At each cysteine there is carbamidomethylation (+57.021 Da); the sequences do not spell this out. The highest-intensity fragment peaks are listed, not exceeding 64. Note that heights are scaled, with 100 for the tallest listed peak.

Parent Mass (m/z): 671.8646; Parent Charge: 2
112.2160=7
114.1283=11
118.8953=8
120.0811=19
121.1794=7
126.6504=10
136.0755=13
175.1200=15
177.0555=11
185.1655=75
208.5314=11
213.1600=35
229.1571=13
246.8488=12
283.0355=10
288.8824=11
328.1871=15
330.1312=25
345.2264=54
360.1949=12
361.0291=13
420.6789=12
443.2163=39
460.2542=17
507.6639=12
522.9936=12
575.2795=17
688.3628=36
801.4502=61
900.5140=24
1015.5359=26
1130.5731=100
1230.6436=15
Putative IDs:
  IVDDVLLDDGLR - 0.99
Molecular formula: C58H99N15O21 | Calculated mass: 1341.7140 Da | Precursor mass error: +0.5 ppm | Stretches of unproven order: I1-V2, G10-L11
Assignments:
y1: 175.1200
y3: 345.2264
y4: 460.2542
y5: 575.2795
y6: 688.3628
y7: 801.4502
y8: 900.5140
y9: 1015.5359
y10: 1130.5731
b2: 213.1600
b3: 328.1871
b4: 443.2163
a2: 185.1655
int. VDD: 330.1312

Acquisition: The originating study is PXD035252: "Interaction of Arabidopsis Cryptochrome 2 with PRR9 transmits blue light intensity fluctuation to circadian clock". Species sampled: Arabidopsis thaliana. Sample conditions: genotype: PRR9:PRR9-GFP transgenic; material: seedlings; treatment: blue light 40 µmol m-2 s-1; time: 5 h blue light from ZT0 (ZT5); medium: MS medium with 3% sucrose; extract: GFP-Trap immunoprecipitation of PRR9-GFP, on-bead trypsin digest. The peptides come from proteins digested with trypsin. Instrument: Orbitrap Fusion Lumos; fragmentation: HCD.